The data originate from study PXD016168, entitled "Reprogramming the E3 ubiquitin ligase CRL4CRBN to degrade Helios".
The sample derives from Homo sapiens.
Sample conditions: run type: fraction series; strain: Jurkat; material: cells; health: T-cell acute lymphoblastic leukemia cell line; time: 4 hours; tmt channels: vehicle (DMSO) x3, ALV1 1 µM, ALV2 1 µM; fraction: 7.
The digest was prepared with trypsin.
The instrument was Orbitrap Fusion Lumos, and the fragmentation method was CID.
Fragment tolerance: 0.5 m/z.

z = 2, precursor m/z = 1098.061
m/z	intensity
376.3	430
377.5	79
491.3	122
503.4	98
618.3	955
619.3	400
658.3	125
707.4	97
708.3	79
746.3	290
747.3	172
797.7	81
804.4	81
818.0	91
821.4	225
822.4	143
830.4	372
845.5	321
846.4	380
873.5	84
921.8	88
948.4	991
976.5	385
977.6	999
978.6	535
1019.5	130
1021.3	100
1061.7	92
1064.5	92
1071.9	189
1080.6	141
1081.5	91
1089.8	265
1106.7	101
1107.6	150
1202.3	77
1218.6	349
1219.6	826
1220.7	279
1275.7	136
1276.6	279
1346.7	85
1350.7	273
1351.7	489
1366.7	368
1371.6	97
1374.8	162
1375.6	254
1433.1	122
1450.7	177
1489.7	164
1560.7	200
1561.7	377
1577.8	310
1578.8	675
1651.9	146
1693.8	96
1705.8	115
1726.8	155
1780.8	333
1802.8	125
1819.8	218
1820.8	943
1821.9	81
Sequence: [+229.1629]-WSDQVMLEGVNSEDK[+229.1629] - very strong
PTMs: a TMT 6/10/11-plex tag on the N-terminus and a TMT 6/10/11-plex tag on K15; Theoretical neutral mass: 2194.0982 Da; Explained intensity: 50%; Bonds covered: 12 of 14; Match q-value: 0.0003; Source protein: Rap guanine nucleotide exchange factor 1 (RAPGEF1, Q13905); Residues: 168-182; Taxon: Homo sapiens; Precursor neutral mass: 2194.107 Da
Matched peaks: 376.3 -> y1 +K[+229.1629] | 491.3 -> y2 +D | 707.4 -> y4 +SE | 821.4 -> y5 +N | 977.6 -> y7 +GV | 1106.7 -> y8 +E | 1219.6 -> y9 +L | 1350.7 -> y10 +M | 1577.8 -> y12 +QV | 503.4 -> b2 +[+229.1629]-WS | 618.3 -> b3 +D | 746.3 -> b4 +Q | 845.5 -> b5 +V | 976.5 -> b6 +M | 1218.6 -> b8 +LE | 1275.7 -> b9 +G | 1374.8 -> b10 +V | 1819.8 -> b14 | 804.4 -> y5-NH3 | 1560.7 -> y12-NH3 | 1802.8 -> b14-NH3 | 1346.7 -> a10 | 377.5 -> y1 isotope | 619.3 -> b3 isotope | 747.3 -> b4 isotope | 822.4 -> y5 isotope | 978.6 -> y7 isotope | 1220.7 -> y9 isotope